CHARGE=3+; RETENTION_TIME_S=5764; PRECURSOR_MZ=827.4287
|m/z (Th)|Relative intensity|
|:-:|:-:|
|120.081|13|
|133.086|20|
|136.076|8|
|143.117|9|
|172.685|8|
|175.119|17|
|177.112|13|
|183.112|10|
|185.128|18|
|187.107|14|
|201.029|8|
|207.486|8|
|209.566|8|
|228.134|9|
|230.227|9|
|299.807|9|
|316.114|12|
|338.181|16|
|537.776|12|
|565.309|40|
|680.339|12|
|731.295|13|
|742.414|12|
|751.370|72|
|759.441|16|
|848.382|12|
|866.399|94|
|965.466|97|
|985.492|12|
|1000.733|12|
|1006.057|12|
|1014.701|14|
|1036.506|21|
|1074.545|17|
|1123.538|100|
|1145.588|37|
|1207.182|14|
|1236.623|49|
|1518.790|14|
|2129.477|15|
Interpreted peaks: 175.12 is y1 +R | 338.18 is y2 +Y | 565.31 is y4 +NI | 680.34 is y5 +D | 751.37 is y6 +A | 866.40 is y7 +D | 965.47 is y8 +V | 1036.51 is y9 +A | 1123.54 is y10 +S | 1236.62 is y11 +I | 185.13 is b2 +IA | 759.44 is b7 | 1074.55 is b10 +AED | 1145.59 is b11 +A | 848.38 is y7-H2O | 742.41 is b7-NH3 | 228.13 is int NI | 316.11 is int AED | 120.08 is imm. F | 136.08 is imm. Y
Proposed sequence: IALFTNVAEDAVISAVDADNIYR
Conf.: secure, 99%
Modified residues: none
Elemental formula: C110H174N28O37
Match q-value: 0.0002
Source protein: CTP synthase (pyrG, A0A2K8UBS0)
Protein positions: 227-249
Organism: Candidatus Thiodictyon
Precursor neutral mass: 2479.264 Da

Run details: Sample origin: Candidatus Thiodictyon syntrophicum str. Cad16. For digestion, trypsin was used. The instrument in this experiment was Q Exactive; ions were fragmented by HCD.